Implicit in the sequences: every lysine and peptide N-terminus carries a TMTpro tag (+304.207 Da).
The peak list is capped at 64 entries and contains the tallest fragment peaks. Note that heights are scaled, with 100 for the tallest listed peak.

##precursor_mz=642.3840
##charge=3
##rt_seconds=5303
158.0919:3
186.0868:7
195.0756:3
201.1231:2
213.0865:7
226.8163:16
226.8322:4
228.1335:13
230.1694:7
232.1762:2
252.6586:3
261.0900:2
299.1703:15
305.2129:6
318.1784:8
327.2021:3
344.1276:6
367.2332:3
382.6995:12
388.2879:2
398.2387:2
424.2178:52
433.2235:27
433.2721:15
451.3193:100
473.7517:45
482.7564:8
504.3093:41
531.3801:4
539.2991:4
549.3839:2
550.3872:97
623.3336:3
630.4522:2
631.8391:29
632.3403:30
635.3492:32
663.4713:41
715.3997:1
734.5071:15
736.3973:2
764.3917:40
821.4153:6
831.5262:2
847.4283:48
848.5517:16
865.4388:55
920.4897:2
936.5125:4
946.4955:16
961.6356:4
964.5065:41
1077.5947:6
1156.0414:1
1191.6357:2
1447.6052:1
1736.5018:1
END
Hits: {"QAMETVINALVK": 0.99}
PTMs: only the fixed ones
Formula: C73[13C]14H151N17[15N]4O24S
Monoisotopic mass: 1924.1313 Da
Mass error: -0.6 ppm
Explained intensity: 68%
Precursor neutral mass: 1924.130 Da
Ion assignments: 451.3193 = y(1)+; 550.3872 = y(2)+; 865.4388 = b(5)+; 847.4283 = b(5)-H2O+; 663.4713 = y(3)+; 964.5065 = b(6)+; 504.3093 = b(2)+; 764.3917 = b(4)+; 635.3492 = b(3)+; 946.4955 = b(6)-H2O+; 848.5517 = y(5)+; 734.5071 = y(4)+; 433.2721 = b(1)+; 299.1703 = internal INA; 228.1335 = internal IN; 186.0868 = internal NA; 305.2129 = cleaved tag; 1077.5947 = b(7)+; 961.6356 = y(6)+; 936.5125 = a(6)+; 327.2021 = internal VIN; 158.0919 = internal NA-CO; 201.1231 = internal TV; 831.5262 = y(5)-NH3+; 398.2387 = internal VINA; 261.0900 = internal ME; 736.3973 = a(4)+; 1191.6357 = b(8)+

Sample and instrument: Peptides were generated by digestion with trypsin. Instrument = Orbitrap Fusion Lumos.